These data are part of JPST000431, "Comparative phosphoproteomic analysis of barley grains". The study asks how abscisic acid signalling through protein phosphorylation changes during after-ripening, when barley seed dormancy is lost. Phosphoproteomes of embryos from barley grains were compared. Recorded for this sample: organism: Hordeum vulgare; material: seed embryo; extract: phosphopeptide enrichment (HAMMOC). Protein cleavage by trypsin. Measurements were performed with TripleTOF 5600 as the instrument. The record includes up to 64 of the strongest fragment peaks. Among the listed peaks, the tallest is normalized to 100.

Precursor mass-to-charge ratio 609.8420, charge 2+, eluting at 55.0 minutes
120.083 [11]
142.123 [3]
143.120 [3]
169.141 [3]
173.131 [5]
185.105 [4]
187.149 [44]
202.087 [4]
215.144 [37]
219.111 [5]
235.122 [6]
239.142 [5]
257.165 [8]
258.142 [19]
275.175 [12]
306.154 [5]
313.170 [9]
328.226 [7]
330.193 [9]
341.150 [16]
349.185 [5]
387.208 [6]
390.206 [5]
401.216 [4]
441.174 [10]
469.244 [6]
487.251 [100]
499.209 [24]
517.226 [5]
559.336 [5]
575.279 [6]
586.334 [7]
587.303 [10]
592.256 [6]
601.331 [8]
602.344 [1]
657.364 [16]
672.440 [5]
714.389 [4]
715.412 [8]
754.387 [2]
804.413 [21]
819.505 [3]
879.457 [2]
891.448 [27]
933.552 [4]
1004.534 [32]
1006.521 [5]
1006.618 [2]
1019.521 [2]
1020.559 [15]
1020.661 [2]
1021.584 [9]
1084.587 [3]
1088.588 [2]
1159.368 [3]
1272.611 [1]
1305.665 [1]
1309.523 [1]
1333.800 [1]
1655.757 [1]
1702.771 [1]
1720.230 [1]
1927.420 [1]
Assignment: TILSFAVPDQK
How sure: 99%
PTMs: none; Explained intensity: 44%; Bonds covered: 6 of 10
Peak identities:
120.083 → Imm-F
219.111 → FA internal
258.142 → y_2-NH3
275.175 → y_2
328.226 → b_3
469.244 → y_4-H2O
487.251 → y_4
601.331 → precursor-NH3++
657.364 → y_6
804.413 → y_7
891.448 → y_8
1004.534 → y_9